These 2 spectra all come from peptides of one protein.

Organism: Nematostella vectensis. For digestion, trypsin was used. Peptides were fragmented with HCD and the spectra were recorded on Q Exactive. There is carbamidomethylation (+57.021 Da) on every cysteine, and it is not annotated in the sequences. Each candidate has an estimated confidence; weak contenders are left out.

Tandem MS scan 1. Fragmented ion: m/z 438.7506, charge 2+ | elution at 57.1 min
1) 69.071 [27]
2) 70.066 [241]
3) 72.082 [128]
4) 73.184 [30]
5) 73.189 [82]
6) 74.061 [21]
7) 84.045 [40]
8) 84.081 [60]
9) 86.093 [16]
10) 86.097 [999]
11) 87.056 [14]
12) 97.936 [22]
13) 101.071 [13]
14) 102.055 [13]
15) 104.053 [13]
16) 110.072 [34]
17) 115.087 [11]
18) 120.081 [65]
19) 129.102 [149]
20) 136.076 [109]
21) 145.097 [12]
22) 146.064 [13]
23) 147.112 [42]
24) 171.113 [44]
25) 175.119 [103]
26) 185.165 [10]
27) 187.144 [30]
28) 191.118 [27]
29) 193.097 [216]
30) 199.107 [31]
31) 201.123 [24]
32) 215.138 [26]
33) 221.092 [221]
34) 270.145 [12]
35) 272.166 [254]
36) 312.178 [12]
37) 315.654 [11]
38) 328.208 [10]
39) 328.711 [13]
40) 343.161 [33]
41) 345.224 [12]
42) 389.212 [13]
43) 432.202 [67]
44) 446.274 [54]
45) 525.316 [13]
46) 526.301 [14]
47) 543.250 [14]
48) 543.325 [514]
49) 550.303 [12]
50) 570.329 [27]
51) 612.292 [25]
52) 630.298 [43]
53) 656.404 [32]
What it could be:
* GYIPTAVR (confident)
Peak assignments:
immonium P 70.066
immonium V 72.082
immonium T 74.061
immonium L/I 86.097
immonium Y 136.076
internal-AV 171.113
y1 175.119
a2 193.097
internal-PT 199.107
b2 221.092
internal-PTA 270.145
y5++ 272.166
y6++ 328.711
y3 345.224
y4 446.274
y5-H2O 525.316
y5-NH3 526.301
y5 543.325
y6 656.404

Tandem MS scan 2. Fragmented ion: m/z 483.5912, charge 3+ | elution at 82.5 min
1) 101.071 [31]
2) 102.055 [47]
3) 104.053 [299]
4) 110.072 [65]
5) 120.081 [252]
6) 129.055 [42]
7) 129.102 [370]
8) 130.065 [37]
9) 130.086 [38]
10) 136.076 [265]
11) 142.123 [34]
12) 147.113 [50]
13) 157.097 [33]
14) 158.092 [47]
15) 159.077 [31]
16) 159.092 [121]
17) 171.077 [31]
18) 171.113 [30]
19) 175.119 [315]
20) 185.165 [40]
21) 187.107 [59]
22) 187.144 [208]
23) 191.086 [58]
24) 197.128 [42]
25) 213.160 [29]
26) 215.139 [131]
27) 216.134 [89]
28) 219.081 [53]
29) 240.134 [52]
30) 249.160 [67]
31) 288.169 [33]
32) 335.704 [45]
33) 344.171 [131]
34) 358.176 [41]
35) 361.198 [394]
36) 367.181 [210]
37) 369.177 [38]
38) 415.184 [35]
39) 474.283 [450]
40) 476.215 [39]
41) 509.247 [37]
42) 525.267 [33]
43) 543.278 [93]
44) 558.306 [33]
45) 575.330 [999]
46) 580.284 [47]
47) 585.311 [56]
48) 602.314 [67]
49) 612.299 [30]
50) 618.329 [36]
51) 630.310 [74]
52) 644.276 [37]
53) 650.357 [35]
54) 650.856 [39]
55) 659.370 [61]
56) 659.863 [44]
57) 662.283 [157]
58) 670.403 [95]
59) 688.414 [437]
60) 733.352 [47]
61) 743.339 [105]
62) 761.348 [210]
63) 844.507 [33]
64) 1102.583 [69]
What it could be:
* MSKEEGVLTLWR (confident)
Peak assignments:
immonium E 102.055
immonium M 104.053
internal-GV-CO 129.102
internal-GV 157.097
y1-NH3 158.092
immonium W 159.092
y1 175.119
internal-VL-CO 185.165
internal-LT-CO 187.144
a2 191.086
internal-LT-H2O 197.128
internal-VL 213.160
internal-LT 215.139
internal-SK 216.134
b2 219.081
y4++ 288.169
y5-H2O++ 335.704
y2-NH3 344.171
y2 361.198
internal-EEGV 415.184
y3 474.283
b4 476.215
y9-NH3++ 543.278
y4-NH3 558.306
y4 575.330
b6-H2O 644.276
y11-H2O++ 650.357
y11-NH3++ 650.856
y11++ 659.370
b6 662.283
y5-H2O 670.403
y5 688.414
a7 733.352
b7-H2O 743.339
b7 761.348
y7 844.507
y9 1102.583

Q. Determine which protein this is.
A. Mitochondrial 2-oxoglutarate/malate carrier protein (NEMVEDRAFT_v1g239058, A7RL59).

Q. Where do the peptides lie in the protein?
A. MSKEEGVLTLWR (160-171), GYIPTAVR (172-179).

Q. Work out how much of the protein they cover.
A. Coverage by residue: 20 of 307 (7%).